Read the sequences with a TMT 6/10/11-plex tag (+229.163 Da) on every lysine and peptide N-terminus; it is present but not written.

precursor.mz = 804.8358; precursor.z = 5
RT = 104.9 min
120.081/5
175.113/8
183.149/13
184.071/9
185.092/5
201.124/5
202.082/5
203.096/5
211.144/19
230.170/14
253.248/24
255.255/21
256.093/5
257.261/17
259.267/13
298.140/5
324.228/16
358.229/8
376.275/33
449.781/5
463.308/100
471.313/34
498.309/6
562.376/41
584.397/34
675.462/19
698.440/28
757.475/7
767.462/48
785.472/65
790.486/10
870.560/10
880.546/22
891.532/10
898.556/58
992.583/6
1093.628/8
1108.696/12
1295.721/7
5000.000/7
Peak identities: 376.275 -> y1 +K, 463.308 -> y2 +S, 562.376 -> y3 +V, 675.462 -> y4 +L, 790.486 -> y5 +D, 891.532 -> y6 +T, 992.583 -> y7 +T, 1093.628 -> y8 +T, 358.229 -> b2 +GA, 471.313 -> b3 +L, 584.397 -> b4 +L, 698.440 -> b5 +N, 785.472 -> b6 +S, 898.556 -> b7 +L, 1108.696 -> b9 +PL, 767.462 -> b6-H2O, 880.546 -> b7-H2O, 757.475 -> a6, 870.560 -> a7, 183.149 -> LP-CO internal, 184.071 -> NS-H2O internal, 201.124 -> SL internal, 202.082 -> NS internal, 211.144 -> LP internal, 324.228 -> LPL internal, 230.170 -> whole tag
Ranking:
- GALLNSLPLLVNSLTSSDEGADSAAVAMTTTDLVSK (90%)
Calculated mass: 4019.1390 Da
Bond coverage: 15 of 35
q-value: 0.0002
Protein: glutamate N-acetyltransferase (KIW84_061833, A0A9D4W3I3)
Organism: Pisum sativum
Measured neutral mass: 4019.143 Da
Stretches of unproven order: G1-A2, P8-L9, L10-M28

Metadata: The sample was sourced from Lathyrus oleraceus subsp. oleraceus. The digestion used trypsin. Note that the instrument was Q Exactive.